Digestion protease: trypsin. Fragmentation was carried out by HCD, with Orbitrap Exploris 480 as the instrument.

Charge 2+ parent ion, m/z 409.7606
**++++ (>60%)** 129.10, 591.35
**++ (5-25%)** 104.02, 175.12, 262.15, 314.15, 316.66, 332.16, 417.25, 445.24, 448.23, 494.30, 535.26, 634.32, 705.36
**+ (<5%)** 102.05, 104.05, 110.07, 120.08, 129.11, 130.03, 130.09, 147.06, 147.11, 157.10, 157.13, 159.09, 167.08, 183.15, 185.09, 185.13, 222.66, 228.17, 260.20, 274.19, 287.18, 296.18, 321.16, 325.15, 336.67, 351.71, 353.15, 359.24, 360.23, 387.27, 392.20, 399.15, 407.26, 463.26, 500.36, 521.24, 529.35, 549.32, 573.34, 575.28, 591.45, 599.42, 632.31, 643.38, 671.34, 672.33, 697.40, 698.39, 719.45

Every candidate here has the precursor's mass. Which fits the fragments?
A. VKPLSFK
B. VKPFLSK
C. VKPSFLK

C. Counting the matched b and y ions gives 7 for A, 7 for B and 9 for C.

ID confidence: secure, 99%
Ion assignments: y1-H2O 129.10; y5 591.35; int. PSF 332.16; int. PSF-H2O 314.15; int. PSFL 445.24; y4 494.30; b2 228.17; y3 407.26; y1 147.11; y5-H2O 573.34; imm(F) 120.08; y5 2+ 296.18; y6 2+ 360.23; y2 260.20; y6 719.45; y5-H2O 2+ 287.18; y1-NH3 130.09; y6-NH3 2+ 351.71